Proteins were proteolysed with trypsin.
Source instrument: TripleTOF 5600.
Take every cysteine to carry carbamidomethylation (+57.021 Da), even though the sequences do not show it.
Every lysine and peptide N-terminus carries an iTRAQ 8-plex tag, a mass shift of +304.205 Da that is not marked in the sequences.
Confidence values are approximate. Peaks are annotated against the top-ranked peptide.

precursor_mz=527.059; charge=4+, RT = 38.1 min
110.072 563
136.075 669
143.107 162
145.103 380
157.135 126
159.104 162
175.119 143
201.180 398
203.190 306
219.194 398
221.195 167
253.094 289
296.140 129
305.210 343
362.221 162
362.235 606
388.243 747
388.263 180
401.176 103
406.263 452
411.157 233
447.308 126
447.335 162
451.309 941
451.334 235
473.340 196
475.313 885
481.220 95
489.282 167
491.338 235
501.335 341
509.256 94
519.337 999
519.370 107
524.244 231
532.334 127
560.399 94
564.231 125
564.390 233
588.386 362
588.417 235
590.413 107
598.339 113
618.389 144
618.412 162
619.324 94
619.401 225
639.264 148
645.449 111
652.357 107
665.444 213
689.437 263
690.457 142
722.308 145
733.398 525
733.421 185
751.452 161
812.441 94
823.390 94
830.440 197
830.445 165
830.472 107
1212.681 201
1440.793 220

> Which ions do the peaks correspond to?
y1 at 451.309 | y2 at 564.390 | y3 at 665.444 | y9++ at 652.357 | b1 at 406.263 | b2 at 519.337 | b3 at 618.412 | b4 at 689.437 | b9 at 1212.681 | b11 at 1440.793 | b2-H2O at 501.335 | a2 at 491.338 | a3 at 590.413 | int GTHD at 411.157 | imm(H) at 110.072 | intact tag at 305.210

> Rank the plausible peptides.
* TLVAIGTHDLDTLK [firm, 99%]

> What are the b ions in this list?
b1, b2, b3, b4, b9 and b11.

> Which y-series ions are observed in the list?
y1, y2, y3 and y9.

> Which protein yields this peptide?
phenylalanine--tRNA ligase (Ahy_A01g000278, A0A445EJS6), residues 158 to 171; the same sequence is also encoded elsewhere (other genes: 1).

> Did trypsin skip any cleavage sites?
Missed cleavages: none.